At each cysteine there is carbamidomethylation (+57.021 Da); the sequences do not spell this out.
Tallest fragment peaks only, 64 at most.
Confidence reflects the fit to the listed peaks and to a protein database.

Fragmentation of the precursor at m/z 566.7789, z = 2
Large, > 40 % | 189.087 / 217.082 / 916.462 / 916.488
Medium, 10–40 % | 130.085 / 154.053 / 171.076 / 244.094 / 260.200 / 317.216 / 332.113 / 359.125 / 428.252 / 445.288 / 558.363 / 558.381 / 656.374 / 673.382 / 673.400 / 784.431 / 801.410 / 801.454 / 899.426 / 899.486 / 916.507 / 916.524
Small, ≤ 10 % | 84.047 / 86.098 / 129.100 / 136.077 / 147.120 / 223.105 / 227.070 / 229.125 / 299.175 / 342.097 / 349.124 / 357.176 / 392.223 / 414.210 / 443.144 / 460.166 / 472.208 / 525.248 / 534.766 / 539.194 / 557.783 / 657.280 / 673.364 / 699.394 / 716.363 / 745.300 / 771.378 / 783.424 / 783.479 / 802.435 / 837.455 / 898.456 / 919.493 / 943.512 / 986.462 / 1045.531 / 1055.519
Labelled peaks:
mz,ion
260.200,y2 +LK
317.216,y3 +G
558.363,y5 +LQ
673.382,y6 +D
801.454,y7 +Q
916.462,y8 +D
1045.531,y9 +E
217.082,b2 +SE
332.113,b3 +D
460.166,b4 +Q
130.085,y1-NH3
428.252,y4-NH3
656.374,y6-NH3
783.424,y7-H2O
784.431,y7-NH3
392.223,y7-H2O^2+
898.456,y8-H2O
443.144,b4-NH3
189.087,a2
557.783,precursor-H2O^2+
244.094,internal-DQ
357.176,internal-QDL
472.208,internal-DQDL
86.098,imm(L/I)
Possible sequences:
  SEDQDLQGLK [0.99]
Mods: none | Elemental formula: C46H77N13O20 | Monoisotopic mass: 1131.5408 Da | Precursor mass error: +2.2 ppm | Protein match: Methyl-CpG-binding protein 2 (MECP2, P51608) | Residues: 13-22 | Order taken from the database: L6-Q7, L9-K10

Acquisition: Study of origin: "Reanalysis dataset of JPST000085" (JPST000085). Organism(s): Homo sapiens. Sample details: strain: 585A1 induced pluripotent stem cell line; material: cells. Protease used: trypsin. The mass spectrometer used for acquisition was TripleTOF 5600.